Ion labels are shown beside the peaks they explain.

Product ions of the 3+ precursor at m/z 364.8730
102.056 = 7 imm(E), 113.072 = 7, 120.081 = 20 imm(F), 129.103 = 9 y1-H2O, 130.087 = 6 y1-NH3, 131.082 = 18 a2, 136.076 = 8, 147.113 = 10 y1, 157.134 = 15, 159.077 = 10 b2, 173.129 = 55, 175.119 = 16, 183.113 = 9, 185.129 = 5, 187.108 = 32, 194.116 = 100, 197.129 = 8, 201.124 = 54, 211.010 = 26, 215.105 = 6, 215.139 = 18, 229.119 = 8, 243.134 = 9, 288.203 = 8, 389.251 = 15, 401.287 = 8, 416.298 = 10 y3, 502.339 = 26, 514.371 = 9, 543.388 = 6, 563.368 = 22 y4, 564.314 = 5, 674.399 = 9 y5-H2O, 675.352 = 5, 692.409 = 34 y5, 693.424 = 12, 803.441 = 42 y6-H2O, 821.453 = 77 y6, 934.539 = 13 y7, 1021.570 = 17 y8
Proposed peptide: ASLEEFLRK
Probability: 99%
Modifications: none | Formula: C49H81N13O15 | Mass error: -0.3 ppm | Share of listed intensity explained: 39% | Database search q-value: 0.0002 | Protein match: Uncharacterized protein (Tb11.01.1020, Q384A3) | Observed mass: 1091.597 Da | Residues whose order the peaks leave open: L7-R8

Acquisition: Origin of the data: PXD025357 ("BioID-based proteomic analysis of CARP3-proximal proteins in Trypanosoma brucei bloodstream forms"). The sample material stems from Trypanosoma brucei. Sample conditions: material: cells; time: bloodstream form. The proteins were cleaved with trypsin. Data were collected on Q Exactive. Charge deconvolution was applied to those fragments whose charge was readable.